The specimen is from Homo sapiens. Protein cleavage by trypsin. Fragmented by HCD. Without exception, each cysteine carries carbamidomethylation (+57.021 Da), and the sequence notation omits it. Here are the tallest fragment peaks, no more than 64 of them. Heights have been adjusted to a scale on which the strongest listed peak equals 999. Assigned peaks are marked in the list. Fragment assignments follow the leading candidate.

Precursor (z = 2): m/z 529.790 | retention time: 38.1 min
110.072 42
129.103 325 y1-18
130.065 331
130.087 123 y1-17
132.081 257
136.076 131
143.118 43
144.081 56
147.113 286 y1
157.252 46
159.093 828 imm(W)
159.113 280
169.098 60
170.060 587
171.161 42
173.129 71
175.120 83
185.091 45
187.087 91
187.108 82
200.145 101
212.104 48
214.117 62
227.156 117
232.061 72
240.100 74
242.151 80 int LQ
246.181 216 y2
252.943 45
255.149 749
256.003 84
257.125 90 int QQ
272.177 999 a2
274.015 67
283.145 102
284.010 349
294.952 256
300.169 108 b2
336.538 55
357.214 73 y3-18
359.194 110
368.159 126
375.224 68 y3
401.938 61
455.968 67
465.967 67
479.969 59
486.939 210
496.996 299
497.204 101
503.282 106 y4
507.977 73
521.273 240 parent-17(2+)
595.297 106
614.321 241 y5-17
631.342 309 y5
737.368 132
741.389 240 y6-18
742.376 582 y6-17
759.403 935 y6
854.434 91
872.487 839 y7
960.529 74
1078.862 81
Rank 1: WLQQQEVK
ID confidence: 99%
Modified residues: none
Molecular formula: C48H75N13O14
Bond coverage: 7 of 7
Protein: Proprotein convertase subtilisin/kexin type 6 (PCSK6, P29122)
Protein positions: 137-144
Taxon: Homo sapiens
Stretches of unproven order: none